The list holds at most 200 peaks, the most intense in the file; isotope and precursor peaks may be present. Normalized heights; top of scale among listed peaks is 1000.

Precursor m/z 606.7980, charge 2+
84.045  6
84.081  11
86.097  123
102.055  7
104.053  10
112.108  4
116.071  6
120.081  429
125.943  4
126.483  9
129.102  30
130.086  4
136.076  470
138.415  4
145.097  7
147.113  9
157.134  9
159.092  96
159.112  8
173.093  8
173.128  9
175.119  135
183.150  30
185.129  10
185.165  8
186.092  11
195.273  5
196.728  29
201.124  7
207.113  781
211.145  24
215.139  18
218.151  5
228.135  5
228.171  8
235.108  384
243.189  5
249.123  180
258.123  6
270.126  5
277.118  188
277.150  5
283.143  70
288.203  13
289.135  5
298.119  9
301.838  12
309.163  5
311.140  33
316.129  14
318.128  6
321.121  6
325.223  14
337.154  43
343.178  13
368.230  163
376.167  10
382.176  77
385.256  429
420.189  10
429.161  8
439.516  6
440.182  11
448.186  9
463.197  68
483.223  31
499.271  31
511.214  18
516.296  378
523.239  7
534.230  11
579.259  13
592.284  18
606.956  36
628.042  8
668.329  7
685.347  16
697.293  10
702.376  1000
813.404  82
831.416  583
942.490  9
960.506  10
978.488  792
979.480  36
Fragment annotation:
* 84.045 = imm. E-H2O
* 86.097 = imm. L/I
* 102.055 = imm. E
* 104.053 = imm. M
* 120.081 = imm. F
* 136.076 = imm. Y
* 159.092 = imm. W
* 175.119 = y1
* 183.150 = internal PI-CO
* 207.113 = a2
* 211.145 = internal PI
* 235.108 = b2
* 249.123 = internal FE-CO
* 277.118 = internal FE
* 283.143 = internal YF-CO
* 288.203 = y2
* 298.119 = internal EW-H2O
* 311.140 = internal YF
* 316.129 = internal EW
* 318.128 = internal WM
* 343.178 = y5-NH3²⁺
* 368.230 = y3-NH3
* 382.176 = b3
* 385.256 = y3
* 440.182 = internal YFE
* 463.197 = internal FEW
* 483.223 = a4
* 499.271 = y4-NH3
* 511.214 = b4
* 516.296 = y4
* 685.347 = y5-NH3
* 697.293 = b5
* 702.376 = y5
* 813.404 = y6-H2O
* 831.416 = y6
* 978.488 = y7
Candidate: AYFEWMPIR - 0.99
Modifications: none | Formula: C59H81N13O13S | Precursor error: +1.4 ppm

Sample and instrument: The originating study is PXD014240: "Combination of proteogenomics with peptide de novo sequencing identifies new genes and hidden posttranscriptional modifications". The sample was prepared from Sordaria macrospora. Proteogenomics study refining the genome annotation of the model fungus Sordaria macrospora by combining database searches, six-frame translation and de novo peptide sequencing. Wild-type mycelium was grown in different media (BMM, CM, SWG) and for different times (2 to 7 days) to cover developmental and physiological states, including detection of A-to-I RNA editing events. Sample details: strain: R19027 (wild type); genotype: wild type; genome: PRJNA391581; material: mycelium; time: 7 days; medium: BMM liquid medium; method: trypsin digestion, pH 8. Protease: trypsin.